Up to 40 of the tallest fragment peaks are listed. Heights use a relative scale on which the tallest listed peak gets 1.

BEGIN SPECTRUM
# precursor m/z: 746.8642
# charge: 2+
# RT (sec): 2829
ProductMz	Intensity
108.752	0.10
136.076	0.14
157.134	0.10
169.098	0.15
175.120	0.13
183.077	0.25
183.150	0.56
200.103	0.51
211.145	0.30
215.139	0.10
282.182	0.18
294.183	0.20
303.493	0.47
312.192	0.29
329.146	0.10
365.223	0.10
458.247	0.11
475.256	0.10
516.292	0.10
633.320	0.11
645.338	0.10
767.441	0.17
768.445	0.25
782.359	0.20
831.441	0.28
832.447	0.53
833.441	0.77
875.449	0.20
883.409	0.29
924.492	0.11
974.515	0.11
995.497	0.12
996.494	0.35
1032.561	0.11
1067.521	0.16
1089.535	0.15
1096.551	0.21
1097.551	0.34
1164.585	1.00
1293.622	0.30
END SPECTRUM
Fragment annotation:
ion	m/z
y1 +R	175.120
y6	782.359
y7 +T	883.409
y8 +L	996.494
y9 +A	1067.521
y10 +P	1164.585
y11 +E	1293.622
b2 +AQ	200.103
b3 +E	329.146
b2-NH3	183.077
int(PAL)	282.182
imm. Y	136.076
Interpretation: AQEPALTNWYSGR (secure, 99%)
PTMs: none; Monoisotopic mass: 1491.7106 Da; Bonds covered: 7 of 12; Residues whose order the peaks leave open: A1-Q2, N8-G12

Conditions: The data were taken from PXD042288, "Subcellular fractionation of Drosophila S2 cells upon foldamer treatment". The sample was sourced from Drosophila melanogaster. The sample: material: cultured cells; medium: Schneider's Drosophila medium; time: 48 h. Digestion protease: trypsin. Acquisition: HCD on Q Exactive HF.